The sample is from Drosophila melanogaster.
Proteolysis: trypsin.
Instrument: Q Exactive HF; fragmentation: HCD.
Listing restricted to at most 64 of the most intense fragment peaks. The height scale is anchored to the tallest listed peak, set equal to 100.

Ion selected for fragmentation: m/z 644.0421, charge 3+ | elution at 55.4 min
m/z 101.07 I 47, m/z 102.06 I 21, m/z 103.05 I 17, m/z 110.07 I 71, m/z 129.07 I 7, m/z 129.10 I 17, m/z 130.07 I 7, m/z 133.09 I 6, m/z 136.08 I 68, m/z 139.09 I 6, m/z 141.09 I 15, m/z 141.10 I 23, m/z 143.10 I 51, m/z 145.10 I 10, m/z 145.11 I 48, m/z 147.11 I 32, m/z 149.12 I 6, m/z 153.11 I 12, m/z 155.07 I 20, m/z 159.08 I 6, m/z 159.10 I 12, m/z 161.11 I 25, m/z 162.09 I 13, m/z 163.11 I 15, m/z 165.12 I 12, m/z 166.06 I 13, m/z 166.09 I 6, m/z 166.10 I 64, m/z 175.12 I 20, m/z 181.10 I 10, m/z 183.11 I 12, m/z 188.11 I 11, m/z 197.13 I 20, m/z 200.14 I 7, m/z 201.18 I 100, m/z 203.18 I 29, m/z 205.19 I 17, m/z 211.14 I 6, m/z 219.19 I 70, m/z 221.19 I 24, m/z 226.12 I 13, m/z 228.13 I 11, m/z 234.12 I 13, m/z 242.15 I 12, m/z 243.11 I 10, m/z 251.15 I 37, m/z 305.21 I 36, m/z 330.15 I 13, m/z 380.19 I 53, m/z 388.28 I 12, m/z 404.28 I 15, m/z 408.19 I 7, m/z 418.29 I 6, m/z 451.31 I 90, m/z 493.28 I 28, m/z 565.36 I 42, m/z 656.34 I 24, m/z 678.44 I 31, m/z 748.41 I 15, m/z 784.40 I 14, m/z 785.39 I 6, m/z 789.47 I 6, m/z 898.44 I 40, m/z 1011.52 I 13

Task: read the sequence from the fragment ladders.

Taking the precursor at m/z 644.0421 with its charge of 3+, we get a neutral mass of 1929.104 Da.

The y ions, taken from the C-terminus, build up from water plus a proton (19.018):
y1 451.31: +432.29 = K(+304.21)
y2 565.36: +114.05 = N
y3 678.44: +113.08 = L/I
Difference between MH+ and the last y ion: 1251.67 = an unassigned stretch

b series, N-terminal residue first, counted from a proton (1.007):
b2 251.15: +250.14 = a gap consistent with H + L/I
b3 380.19: +129.04 = E
b4 493.28: +113.09 = L/I
b5 656.34: +163.06 = Y
b6 784.40: +128.06 = Q
b7 898.44: +114.04 = N
b8 1011.52: +113.08 = L/I

From b 1011.52, y 678.44 and the neutral mass: 241.16 = a gap consistent with L/I + Q

Sequence with mass gaps: [250.14]ELYQNL[241.16]LNK[iTRAQ8plex]. L stands for leucine or isoleucine, which have the same mass.

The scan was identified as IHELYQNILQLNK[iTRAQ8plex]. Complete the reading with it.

250.14 Da is IH, whose residues add up to 250.143.
241.16 Da is LQ, whose residues add up to 241.143.
Calculated mass 1929.099 Da; observed 1929.104 Da.

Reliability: 0.99
Annotated peaks:
mz,ion
451.31,y1
565.36,y2
678.44,y3
251.15,b2
380.19,b3
493.28,b4
656.34,b5
784.40,b6
898.44,b7
1011.52,b8
789.47,y4-NH3
101.07,immonium Q
102.06,immonium E
110.07,immonium H
136.08,immonium Y
305.21,tag ion